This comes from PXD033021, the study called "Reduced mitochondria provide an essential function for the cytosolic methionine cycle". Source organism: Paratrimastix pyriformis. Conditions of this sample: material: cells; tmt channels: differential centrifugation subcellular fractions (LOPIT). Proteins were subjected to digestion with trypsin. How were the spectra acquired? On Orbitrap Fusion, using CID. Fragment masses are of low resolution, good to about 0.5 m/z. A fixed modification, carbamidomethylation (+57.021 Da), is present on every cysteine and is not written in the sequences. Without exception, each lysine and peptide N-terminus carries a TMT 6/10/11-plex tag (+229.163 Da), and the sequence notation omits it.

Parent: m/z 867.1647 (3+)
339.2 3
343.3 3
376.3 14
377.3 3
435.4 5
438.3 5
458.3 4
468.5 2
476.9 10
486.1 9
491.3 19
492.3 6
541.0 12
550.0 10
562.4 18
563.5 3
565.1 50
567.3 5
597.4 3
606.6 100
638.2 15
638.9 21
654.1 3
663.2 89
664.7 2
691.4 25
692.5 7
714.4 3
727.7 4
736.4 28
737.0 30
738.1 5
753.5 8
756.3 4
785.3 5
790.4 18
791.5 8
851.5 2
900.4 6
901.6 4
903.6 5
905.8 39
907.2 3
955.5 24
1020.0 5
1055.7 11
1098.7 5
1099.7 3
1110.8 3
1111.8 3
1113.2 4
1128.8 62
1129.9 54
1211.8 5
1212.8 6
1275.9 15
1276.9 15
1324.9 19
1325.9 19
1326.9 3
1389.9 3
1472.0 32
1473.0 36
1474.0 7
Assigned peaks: 376.3 = y1 +K | 491.3 = y2 +D | 562.4 = y3 +A | 691.4 = y4 +E | 790.4 = y5 +V | 903.6 = y6 +L | 1128.8 = y8 +PQ | 565.1 = y8²⁺ | 1275.9 = y9 +F | 638.2 = y9²⁺ | 343.3 = b1 +I | 458.3 = b2 +D | 756.3 = b5 +PNS | 486.1 = b7²⁺ +LT | 1098.7 = b8 +Q | 550.0 = b8²⁺ | 1211.8 = b9 +L | 606.6 = b9²⁺ | 1324.9 = b10 +L | 663.2 = b10²⁺ | 1472.0 = b11 +F | 736.4 = b11²⁺ | 905.8 = b14²⁺ +PQL | 955.5 = b15²⁺ +V | 1110.8 = y8-H2O | 851.5 = b6-H2O | 597.4 = b9-H2O²⁺ | 654.1 = b10-H2O²⁺ | 377.3 = y1 M+1 | 492.3 = y2 M+1 | 563.5 = y3 M+1 | 692.5 = y4 M+1 | 791.5 = y5 M+1 | 1099.7 = b8 M+1 | 1129.9 = y8 M+1 | 1276.9 = y9 M+1 | 1325.9 = b10 M+1
Candidates: {"IDPNSLTQLLFPQLVEADK": 0.99}
Elemental formula: C113[13C]8H197N25[15N]2O35
Monoisotopic mass: 2598.4674 Da
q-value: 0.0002
Precursor neutral mass: 2598.472 Da
Stretches of unproven order: P3-S5, L6-T7, P12-Q13